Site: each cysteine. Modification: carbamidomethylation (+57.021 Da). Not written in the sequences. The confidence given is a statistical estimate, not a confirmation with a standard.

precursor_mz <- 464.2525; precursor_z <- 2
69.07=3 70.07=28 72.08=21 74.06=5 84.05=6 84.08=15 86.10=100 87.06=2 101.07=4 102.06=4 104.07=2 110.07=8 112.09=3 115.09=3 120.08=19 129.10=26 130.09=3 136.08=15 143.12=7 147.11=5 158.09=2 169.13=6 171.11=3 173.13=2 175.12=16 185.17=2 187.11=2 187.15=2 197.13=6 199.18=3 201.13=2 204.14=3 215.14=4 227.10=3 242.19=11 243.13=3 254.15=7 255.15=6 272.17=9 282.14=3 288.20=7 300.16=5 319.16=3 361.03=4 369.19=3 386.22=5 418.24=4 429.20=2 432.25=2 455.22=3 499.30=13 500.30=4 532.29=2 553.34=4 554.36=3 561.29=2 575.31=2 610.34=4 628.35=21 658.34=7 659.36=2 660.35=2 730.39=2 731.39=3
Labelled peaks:
m/z 70.07: immonium P
m/z 72.08: immonium V
m/z 84.05: immonium E-H2O
m/z 102.06: immonium E
m/z 112.09: immonium R-NH3
m/z 158.09: y1-NH3
m/z 175.12: y1
m/z 187.11: b2
m/z 254.15: internal PVG
m/z 282.14: b3-H2O
m/z 300.16: b3
m/z 429.20: b4
m/z 499.30: y5
m/z 628.35: y6
Best candidate: SVP[Oxidation]EAPVGR
Assignment confidence: tentative, 60%

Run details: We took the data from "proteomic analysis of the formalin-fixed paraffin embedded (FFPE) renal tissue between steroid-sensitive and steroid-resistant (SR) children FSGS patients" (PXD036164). The biological source of the sample is Homo sapiens. Digest: trypsin. Fragment spectra were generated by HCD and measured on Q Exactive HF.